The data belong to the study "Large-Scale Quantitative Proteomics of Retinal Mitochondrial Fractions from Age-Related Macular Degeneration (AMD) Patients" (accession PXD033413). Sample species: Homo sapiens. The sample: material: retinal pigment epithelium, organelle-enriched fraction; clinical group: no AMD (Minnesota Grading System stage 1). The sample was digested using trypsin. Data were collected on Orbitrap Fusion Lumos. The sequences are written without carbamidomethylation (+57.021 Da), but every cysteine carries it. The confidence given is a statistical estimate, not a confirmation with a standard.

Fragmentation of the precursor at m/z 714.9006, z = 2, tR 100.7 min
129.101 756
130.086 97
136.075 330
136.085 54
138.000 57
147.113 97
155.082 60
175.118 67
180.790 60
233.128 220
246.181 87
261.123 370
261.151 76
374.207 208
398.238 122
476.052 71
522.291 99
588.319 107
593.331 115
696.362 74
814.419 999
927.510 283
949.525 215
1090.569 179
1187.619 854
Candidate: KLPYLPELGWGR (99%)
Calculated mass: 1427.7925 Da | Precursor mass error: -4.1 ppm | Matched intensity: 64% | Bond coverage: 6 of 11 | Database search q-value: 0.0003 | From protein: Chloride channel protein 2 (CLCN2, P51788) | Taxon: Homo sapiens | Neutral mass: 1427.787 Da | Residues whose order the peaks leave open: K1-L2, P6-E7, L8-G11
Ion assignments: 175.118 y(1); 588.319 y(5); 814.419 y(7); 927.510 y(8); 1090.569 y(9); 1187.619 y(10); 233.128 int(PY-CO); 261.123 int(PY); 374.207 int(LPY); 136.075 imm(Y)